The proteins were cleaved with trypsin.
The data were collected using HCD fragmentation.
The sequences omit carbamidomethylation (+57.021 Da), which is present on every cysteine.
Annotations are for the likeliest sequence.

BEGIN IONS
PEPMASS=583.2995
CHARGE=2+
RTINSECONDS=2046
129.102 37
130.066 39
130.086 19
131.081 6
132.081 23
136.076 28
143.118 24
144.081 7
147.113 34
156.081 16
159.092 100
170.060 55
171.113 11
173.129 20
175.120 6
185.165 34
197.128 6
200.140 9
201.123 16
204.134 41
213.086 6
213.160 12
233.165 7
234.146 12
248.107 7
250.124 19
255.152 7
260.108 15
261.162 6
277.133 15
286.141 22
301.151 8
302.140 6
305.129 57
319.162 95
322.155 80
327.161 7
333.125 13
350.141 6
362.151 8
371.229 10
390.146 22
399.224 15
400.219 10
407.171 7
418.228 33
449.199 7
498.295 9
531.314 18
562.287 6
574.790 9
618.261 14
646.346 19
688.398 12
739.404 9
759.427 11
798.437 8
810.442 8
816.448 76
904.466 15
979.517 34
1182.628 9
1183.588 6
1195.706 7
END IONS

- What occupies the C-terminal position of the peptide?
  K, that is, lysine.

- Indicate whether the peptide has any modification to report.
  Yes, the following: deamidation on N8.

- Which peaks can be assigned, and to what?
  147.113 y1, 204.134 y2, 319.162 y3, 418.228 y4, 531.314 y5, 646.346 y6, 759.427 y7, 816.448 y8, 979.517 y9, 407.171 b3, 129.102 y1-H2O, 130.086 y1-NH3, 301.151 y3-H2O, 798.437 y8-H2O, 400.219 y8-NH3++, 322.155 a2, 574.790 prec-NH3++, 143.118 int. GL-CO, 171.113 int. GL, 185.165 int. LV-CO, 213.160 int. LV, 286.141 int. GLD, 399.224 int. GLDL, 136.076 imm Y, 159.092 imm W

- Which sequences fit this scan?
  WYGLDLVN(deam)GK
Chance of being right: 0.99

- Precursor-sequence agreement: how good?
  Since the calculated m/z is 583.2980, the error works out to +2.5 ppm.

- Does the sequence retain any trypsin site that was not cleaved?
  No missed cleavages.